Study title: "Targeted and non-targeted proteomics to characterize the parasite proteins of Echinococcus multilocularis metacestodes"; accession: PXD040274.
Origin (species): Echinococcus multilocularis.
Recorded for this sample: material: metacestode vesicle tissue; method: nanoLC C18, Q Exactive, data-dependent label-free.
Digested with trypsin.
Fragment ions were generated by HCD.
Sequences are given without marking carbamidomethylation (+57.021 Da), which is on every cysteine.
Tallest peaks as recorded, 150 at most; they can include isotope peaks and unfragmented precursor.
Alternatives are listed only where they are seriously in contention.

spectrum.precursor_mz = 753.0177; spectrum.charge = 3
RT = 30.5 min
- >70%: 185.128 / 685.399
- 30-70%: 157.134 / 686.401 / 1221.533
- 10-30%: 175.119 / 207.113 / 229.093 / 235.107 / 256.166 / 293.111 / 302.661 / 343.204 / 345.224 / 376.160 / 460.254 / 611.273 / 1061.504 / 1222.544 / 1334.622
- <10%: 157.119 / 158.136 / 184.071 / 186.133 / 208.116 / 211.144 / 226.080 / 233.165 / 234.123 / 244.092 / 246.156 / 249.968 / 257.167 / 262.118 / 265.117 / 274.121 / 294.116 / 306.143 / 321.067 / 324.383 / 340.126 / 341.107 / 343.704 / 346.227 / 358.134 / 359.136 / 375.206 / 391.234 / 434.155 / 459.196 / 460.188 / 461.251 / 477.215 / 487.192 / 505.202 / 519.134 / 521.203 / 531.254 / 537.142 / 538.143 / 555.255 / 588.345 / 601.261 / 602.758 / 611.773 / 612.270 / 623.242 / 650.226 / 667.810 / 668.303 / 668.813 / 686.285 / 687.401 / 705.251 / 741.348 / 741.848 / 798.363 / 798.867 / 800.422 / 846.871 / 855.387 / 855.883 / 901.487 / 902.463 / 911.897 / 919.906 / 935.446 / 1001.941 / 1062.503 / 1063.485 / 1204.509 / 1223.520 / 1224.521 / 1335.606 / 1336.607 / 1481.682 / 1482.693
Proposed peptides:
  LAAYENNFICCTDPKDVAR (prob. 99%)
Molecular formula: C96H149N27O32S2
Calculated mass: 2256.0303 Da
Error: +0.4 ppm
Bonds covered: 17 of 18
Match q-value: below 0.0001
Stretches of unproven order: L1-A2
Peak annotations:
ion	m/z
a(2)	157.134
a(2) isotope	158.136
y(1)	175.119
b(2)	185.128
b(2) isotope	186.133
int. AY-CO	207.113
int. AY-CO isotope	208.116
int. EN-H2O	226.080
int. NN	229.093
int. NF-CO	234.123
int. AY	235.107
int. EN	244.092
y(2)	246.156
b(3)	256.166
b(3) isotope	257.167
int. NF	262.118
int. YE-CO	265.117
int. IC	274.121
int. YE	293.111
int. YE isotope	294.116
int. AAY	306.143
int. CC	321.067
int. ENN-H2O	340.126
y(6)++	343.204
y(6)++ isotope	343.704
y(3)	345.224
y(3) isotope	346.227
int. ENN	358.134
int. NNF	376.160
int. ICC	434.155
y(4)	460.254
int. ENNF	505.202
y(9)++	531.254
int. CCTD	537.142
int. CCTD isotope	538.143
y(5)	588.345
y(10)-NH3++	602.758
y(10)++	611.273
y(10)++ isotope	611.773
y(10)++ 2nd isotope	612.270
y(11)++	667.810
y(6)	685.399
y(6) isotope	686.401
y(6) 2nd isotope	687.401
y(12)++	741.348
y(12)++ isotope	741.848
y(13)++	798.363
y(13)++ isotope	798.867
y(7)	800.422
y(14)-NH3++	846.871
y(14)++	855.387
y(14)++ isotope	855.883
y(8)	901.487
y(15)++	919.906
y(9)	1061.504
y(9) isotope	1062.503
y(18)-H2O++	1063.485
y(10)-NH3	1204.509
y(10)	1221.533
y(10) isotope	1222.544
y(11)	1334.622
y(12)	1481.682